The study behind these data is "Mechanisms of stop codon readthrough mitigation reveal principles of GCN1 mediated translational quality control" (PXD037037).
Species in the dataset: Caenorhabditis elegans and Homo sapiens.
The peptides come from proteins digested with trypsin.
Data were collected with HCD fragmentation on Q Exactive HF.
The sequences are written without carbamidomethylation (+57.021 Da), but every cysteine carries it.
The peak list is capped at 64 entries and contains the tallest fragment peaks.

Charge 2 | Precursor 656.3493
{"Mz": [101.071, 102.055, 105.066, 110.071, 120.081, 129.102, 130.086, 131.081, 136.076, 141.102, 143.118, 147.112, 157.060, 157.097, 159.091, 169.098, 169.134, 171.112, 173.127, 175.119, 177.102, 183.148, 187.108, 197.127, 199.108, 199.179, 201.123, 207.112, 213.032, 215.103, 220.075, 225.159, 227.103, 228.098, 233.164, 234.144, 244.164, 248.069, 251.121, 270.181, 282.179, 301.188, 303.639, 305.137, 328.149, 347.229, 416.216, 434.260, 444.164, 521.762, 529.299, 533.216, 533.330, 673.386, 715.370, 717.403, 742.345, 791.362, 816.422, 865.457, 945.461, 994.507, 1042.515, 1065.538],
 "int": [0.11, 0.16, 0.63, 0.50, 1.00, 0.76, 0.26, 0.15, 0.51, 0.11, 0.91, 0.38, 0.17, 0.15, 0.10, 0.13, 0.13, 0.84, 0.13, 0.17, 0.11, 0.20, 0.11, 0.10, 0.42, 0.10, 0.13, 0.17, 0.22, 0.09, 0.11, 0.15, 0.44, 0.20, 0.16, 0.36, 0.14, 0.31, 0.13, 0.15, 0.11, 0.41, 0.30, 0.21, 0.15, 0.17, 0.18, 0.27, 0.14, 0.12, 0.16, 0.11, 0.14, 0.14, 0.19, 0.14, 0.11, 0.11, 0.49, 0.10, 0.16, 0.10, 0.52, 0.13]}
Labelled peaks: 102.06 (Imm-E), 129.10 (y1-H2O), 130.09 (y1-NH3), 143.12 (a2), 147.11 (y1), 159.09 (Imm-W), 171.11 (b2), 244.16 (y2), 270.18 (b3), 301.19 (y3), 328.15 (internal-PET), 416.22 (y4), 521.76 (y9²⁺), 529.30 (y5), 715.37 (y6), 816.42 (y7), 945.46 (y8), 1042.52 (y9)
Putative peptide: GIVPETWIDGPK (99%)
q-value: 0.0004
Protein: Large ribosomal subunit protein uL24m (MRPL24, Q96A35)
Organism: Homo sapiens
Observed mass: 1310.684 Da
Termini: one end was not made by the enzyme
Residues whose order the peaks leave open: G1-I2